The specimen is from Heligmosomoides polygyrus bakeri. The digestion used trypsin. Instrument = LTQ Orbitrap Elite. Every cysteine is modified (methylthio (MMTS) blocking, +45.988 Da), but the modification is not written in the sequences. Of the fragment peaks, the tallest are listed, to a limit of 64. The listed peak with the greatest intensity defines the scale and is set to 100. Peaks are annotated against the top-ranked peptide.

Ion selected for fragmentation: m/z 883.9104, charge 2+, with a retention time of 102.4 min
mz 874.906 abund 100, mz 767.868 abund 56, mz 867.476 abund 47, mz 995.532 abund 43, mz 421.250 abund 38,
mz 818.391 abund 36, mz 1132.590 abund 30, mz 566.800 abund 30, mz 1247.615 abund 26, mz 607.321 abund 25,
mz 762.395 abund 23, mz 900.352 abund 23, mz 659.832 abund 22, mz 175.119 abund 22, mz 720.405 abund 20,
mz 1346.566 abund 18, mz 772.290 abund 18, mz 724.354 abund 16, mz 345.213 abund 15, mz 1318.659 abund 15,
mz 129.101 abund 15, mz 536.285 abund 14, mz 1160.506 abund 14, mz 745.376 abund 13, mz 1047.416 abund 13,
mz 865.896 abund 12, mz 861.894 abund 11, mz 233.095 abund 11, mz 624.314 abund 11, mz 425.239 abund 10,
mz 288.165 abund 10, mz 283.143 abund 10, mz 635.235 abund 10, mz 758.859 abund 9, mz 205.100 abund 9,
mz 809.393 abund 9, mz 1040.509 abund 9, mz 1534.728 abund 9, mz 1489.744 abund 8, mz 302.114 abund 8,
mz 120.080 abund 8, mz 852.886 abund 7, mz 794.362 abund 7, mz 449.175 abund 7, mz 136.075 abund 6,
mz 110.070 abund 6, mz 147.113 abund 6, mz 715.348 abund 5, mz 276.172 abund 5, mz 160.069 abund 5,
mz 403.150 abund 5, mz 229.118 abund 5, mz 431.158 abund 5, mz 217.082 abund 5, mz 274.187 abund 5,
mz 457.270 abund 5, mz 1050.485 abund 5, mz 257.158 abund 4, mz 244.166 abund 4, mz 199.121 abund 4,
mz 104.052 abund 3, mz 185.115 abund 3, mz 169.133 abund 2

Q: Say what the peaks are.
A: 175.12 (y1), 274.19 (y2), 536.29 (y4), 607.32 (y5), 720.41 (y6), 867.48 (y7), 995.53 (y8), 1132.59 (y9), 566.80 (y9 2+), 1247.62 (y10), 624.31 (y10 2+), 1318.66 (y11), 659.83 (y11 2+), 724.35 (y12 2+), 1534.73 (y13), 767.87 (y13 2+), 818.39 (y14 2+), 233.10 (b2), 449.18 (b4), 635.24 (b6), 772.29 (b7), 900.35 (b8), 1047.42 (b9), 1160.51 (b10), 1346.57 (b12), 257.16 (y2-NH3), 425.24 (y7-H2O 2+), 715.35 (y12-H2O 2+), 758.86 (y13-H2O 2+), 809.39 (y14-H2O 2+), 302.11 (b3-H2O), 431.16 (b4-H2O), 205.10 (a2), 874.91 (prec-H2O 2+), 217.08 (int SE), 403.15 (int SEAD), 104.05 (immonium M), 110.07 (immonium H), 120.08 (immonium F)

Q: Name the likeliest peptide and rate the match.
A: MTSEADHQFLADFVR
Est. probability: 99%

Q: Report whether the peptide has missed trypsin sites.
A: None.